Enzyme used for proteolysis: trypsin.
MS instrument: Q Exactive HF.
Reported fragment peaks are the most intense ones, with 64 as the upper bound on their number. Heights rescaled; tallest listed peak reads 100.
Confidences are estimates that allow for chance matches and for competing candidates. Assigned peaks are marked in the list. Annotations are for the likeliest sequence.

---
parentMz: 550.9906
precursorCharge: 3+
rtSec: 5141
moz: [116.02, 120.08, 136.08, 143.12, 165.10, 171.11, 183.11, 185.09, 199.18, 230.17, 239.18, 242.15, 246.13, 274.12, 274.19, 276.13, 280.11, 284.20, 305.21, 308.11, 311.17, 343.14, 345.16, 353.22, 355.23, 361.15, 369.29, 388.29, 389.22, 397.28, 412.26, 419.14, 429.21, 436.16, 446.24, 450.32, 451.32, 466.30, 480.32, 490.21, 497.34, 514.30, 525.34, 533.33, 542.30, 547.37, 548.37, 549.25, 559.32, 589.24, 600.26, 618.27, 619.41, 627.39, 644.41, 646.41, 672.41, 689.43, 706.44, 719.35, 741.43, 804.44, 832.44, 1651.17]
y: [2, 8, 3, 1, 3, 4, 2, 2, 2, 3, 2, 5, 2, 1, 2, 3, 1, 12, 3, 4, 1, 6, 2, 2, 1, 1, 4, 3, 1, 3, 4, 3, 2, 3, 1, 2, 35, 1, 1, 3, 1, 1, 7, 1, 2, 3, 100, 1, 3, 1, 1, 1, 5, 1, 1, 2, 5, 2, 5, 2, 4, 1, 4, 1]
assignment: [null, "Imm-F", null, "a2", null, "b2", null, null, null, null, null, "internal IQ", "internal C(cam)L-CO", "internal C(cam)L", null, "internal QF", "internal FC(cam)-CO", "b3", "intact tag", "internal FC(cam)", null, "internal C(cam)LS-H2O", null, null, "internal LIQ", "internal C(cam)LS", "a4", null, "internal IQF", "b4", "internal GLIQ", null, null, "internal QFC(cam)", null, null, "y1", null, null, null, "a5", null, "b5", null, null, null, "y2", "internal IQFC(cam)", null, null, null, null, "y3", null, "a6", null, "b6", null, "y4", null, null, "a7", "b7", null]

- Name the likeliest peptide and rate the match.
  IGLIQFC(cam)LSAPK(tmtpro)
Probability: 99%
Other contenders: none

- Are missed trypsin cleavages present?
  None.

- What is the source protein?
  T-complex protein 1 subunit delta (Cct4, Q7TPB1), residues 246 to 257.